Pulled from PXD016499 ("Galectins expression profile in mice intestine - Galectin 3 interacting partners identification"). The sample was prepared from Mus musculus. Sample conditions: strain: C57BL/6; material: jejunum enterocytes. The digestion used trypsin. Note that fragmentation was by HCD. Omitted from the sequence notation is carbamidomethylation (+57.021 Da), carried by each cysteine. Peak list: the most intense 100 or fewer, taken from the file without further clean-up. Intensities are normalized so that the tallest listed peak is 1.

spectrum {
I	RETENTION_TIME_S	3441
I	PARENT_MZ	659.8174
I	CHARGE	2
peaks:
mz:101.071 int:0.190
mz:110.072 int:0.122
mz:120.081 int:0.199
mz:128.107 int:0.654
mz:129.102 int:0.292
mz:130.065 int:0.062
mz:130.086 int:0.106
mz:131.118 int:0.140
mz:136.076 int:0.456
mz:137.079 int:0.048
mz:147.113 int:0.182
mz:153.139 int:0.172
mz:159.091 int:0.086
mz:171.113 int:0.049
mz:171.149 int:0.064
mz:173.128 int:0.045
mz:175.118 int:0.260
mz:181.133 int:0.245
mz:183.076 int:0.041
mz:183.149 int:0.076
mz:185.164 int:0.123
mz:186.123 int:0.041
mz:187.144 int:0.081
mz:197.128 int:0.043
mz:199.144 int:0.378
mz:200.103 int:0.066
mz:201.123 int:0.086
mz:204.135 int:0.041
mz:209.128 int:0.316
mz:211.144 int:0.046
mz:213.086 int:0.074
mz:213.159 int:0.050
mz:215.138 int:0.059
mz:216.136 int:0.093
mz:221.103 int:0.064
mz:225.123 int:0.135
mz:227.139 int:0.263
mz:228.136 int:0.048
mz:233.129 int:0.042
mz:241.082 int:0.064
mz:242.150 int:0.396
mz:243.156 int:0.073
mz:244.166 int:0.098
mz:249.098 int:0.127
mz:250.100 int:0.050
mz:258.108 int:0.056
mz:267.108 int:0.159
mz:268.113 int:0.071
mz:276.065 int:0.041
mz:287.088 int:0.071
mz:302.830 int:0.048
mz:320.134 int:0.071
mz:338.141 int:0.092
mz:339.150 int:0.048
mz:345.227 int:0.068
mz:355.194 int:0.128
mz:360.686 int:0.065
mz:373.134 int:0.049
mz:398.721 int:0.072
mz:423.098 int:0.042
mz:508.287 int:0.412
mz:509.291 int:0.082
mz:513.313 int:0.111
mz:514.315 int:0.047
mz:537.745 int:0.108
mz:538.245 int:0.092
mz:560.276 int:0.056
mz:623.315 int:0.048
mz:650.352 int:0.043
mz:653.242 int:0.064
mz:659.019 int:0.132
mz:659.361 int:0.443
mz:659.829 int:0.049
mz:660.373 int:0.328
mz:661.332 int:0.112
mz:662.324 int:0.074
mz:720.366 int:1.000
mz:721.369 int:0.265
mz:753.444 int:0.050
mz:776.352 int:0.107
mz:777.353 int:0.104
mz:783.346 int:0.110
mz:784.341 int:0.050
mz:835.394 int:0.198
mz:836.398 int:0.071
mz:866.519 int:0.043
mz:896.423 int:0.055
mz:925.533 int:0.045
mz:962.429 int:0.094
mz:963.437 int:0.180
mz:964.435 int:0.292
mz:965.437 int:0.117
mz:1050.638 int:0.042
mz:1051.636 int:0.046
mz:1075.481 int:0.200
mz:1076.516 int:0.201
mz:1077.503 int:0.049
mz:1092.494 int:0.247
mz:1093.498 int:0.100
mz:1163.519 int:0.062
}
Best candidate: [+42.0106]-LAQEDPDYGLR
How sure: 85%
Other contenders: n/a
Mods: acetylation on the N-terminus
Calculated mass: 1317.6201 Da
Intensity explained: 46%
Cleavages seen: 8 of 10
Protein: Catalase (Cat, P24270)
Order not shown by the fragments: L1-A2, G9-L10
Ion assignments: {"101.07": "imm. Q", "128.11": "a1", "136.08": "imm. Y", "137.08": "imm. Y M+1", "171.11": "internal GL", "175.12": "y1", "199.14": "a2", "200.10": "internal AQ", "209.13": "b2-18", "213.09": "internal DP", "227.14": "b2", "258.11": "internal QE", "345.23": "y3", "355.19": "b3", "360.69": "y6^2", "373.13": "internal QED", "508.29": "y4", "509.29": "y4 M+1", "537.75": "y9-18^2", "538.25": "y9-18^2 M+1", "623.32": "y5", "720.37": "y6", "721.37": "y6 M+1", "835.39": "y7", "836.40": "y7 M+1", "964.44": "y8", "965.44": "y8 M+1", "1092.49": "y9", "1093.50": "y9 M+1"}